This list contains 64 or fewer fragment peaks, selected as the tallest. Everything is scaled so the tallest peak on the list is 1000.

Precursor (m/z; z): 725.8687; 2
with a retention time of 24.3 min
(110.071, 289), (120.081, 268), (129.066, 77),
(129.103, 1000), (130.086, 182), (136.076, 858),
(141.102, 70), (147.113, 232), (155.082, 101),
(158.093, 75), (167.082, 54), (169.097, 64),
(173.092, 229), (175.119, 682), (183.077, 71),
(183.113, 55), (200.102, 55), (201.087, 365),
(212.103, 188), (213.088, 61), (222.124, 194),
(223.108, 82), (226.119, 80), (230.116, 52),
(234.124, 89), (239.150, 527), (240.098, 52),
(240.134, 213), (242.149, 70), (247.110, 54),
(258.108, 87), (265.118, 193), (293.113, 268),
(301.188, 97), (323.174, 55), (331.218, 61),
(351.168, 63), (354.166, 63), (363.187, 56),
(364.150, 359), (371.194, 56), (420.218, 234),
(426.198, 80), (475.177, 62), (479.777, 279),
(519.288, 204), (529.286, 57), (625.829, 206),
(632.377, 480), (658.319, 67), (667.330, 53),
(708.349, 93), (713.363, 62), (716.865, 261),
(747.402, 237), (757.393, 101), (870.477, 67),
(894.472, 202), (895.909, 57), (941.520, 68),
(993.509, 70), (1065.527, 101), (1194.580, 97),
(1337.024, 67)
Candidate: QKEGNFDIVSGTR 99%
PTMs: none
Calculated mass: 1449.7212 Da
Mass error: +1.1 ppm
Matched intensity: 33%
Bond coverage: 8 of 12
Taxon: Homo sapiens
Order taken from the database: Q1-K2, G4-N5, S10-T12
Fragment assignments:
  175.12 y1
  420.22 y4
  519.29 y5
  632.38 y6
  747.40 y7
  894.47 y8
  1065.53 y10
  1194.58 y11
  158.09 y1-NH3
  239.15 b2-H2O
  240.13 b2-NH3
  426.20 b4-NH3
  716.87 precursor-H2O^2
  120.08 imm F

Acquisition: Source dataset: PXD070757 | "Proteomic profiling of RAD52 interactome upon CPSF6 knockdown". Taxon: Homo sapiens. Sample conditions: strain: HEK293T; material: cells; genotype: control shRNA; treatment: RAD52-FLAG bait; extract: anti-FLAG immunoprecipitation. Digestion enzyme: trypsin. Instrument: Q Exactive, HCD.